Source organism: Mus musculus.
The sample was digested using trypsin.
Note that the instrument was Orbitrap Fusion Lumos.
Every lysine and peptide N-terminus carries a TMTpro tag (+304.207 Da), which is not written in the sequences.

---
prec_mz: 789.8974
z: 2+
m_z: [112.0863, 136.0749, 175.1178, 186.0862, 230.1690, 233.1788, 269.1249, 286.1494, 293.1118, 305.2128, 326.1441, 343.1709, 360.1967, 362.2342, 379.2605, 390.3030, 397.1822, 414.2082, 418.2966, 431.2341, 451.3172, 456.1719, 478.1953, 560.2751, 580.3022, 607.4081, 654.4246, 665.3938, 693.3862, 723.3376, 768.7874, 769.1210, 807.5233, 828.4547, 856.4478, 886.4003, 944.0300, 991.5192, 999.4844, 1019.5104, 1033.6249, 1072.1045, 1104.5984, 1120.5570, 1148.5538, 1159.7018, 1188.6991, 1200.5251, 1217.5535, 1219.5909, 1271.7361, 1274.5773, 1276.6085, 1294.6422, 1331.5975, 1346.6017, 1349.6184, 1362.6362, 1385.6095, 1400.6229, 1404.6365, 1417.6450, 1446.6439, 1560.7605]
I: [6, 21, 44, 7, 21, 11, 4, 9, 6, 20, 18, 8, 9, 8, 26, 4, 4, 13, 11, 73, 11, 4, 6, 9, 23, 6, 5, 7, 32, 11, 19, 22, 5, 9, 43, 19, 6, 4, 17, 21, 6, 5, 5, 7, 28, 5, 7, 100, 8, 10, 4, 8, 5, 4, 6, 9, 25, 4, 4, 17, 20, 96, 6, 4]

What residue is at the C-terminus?
R (arginine).

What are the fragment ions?
mz,ion
112.0863,Imm-R-NH3
136.0749,Imm-Y
175.1178,y1
186.0862,internal GQ
286.1494,y2-NH3
293.1118,internal YE
305.2128,whole tag
343.1709,y3-NH3
360.1967,y3
362.2342,b1
414.2082,y4-NH3
431.2341,y4
456.1719,internal YYE
560.2751,y5
580.3022,b2
665.3938,a3
693.3862,b3
723.3376,y6
828.4547,a4
856.4478,b4
886.4003,y7
991.5192,a5
999.4844,y8
1019.5104,b5
1120.5570,a6
1148.5538,b6
1200.5251,y9-NH3
1217.5535,y9
1219.5909,b7
1276.6085,b8

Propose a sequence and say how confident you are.
GW(diox)LYYEAGQR
Certainty: 0.90

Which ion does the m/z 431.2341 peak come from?
Ion y4 is the peak at m/z 431.2341: the last 4 residues (AGQR), charge 1+.